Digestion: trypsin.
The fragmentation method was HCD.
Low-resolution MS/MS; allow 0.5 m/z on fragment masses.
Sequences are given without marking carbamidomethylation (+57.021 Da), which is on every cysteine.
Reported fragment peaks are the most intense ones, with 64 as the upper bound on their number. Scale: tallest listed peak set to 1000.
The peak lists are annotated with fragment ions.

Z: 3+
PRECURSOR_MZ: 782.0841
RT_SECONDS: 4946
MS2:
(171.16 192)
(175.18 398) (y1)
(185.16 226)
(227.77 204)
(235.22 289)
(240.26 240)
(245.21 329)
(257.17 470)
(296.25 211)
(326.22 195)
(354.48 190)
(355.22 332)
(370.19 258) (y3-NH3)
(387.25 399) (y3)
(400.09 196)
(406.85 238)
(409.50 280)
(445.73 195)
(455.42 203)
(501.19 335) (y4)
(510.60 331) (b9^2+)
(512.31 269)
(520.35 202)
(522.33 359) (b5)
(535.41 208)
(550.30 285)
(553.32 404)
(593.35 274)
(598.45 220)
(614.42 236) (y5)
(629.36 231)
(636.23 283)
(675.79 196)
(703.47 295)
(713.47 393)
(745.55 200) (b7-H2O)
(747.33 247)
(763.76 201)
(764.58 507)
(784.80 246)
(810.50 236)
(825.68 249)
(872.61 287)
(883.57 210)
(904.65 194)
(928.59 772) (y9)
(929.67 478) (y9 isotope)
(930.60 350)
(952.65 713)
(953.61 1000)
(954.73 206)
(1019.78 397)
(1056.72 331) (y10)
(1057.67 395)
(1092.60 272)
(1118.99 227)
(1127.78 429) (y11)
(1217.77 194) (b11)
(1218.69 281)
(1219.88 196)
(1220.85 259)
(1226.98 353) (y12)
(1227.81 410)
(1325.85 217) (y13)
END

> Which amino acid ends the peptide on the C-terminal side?
It is arginine (R).

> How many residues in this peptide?
Its length is 22 residues.

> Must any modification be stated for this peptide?
Negative.

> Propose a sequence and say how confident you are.
HVDGLLQQQVVAQGGSLINPDR (0.99)